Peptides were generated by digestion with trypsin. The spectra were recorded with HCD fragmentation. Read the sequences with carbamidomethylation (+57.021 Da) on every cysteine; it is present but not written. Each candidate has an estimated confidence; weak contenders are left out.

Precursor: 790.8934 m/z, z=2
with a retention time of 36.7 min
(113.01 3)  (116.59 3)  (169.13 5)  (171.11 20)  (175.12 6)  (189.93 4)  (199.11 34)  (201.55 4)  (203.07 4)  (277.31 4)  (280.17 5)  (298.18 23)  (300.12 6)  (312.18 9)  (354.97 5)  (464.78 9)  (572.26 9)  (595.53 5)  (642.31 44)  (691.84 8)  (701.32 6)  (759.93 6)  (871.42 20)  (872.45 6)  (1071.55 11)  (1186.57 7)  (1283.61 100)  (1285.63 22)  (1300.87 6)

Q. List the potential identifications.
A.
1) TPVPDSLGLEMEHR, 99%

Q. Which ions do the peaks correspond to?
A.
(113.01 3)[?]  (116.59 3)[?]  (169.13 5)[?]  (171.11 20)[a2]  (175.12 6)[y1]  (189.93 4)[?]  (199.11 34)[b2]  (201.55 4)[?]  (203.07 4)[internal DS]  (277.31 4)[?]  (280.17 5)[b3-H2O]  (298.18 23)[b3]  (300.12 6)[internal PDS]  (312.18 9)[y2]  (354.97 5)[?]  (464.78 9)[?]  (572.26 9)[y4]  (595.53 5)[?]  (642.31 44)[y11^2]  (691.84 8)[y12^2]  (701.32 6)[y5]  (759.93 6)[?]  (871.42 20)[y7]  (872.45 6)[?]  (1071.55 11)[y9]  (1186.57 7)[y10]  (1283.61 100)[y11]  (1285.63 22)[?]  (1300.87 6)[?]

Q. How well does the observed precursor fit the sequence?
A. Theoretical m/z = 790.8905, thus error = +3.7 ppm.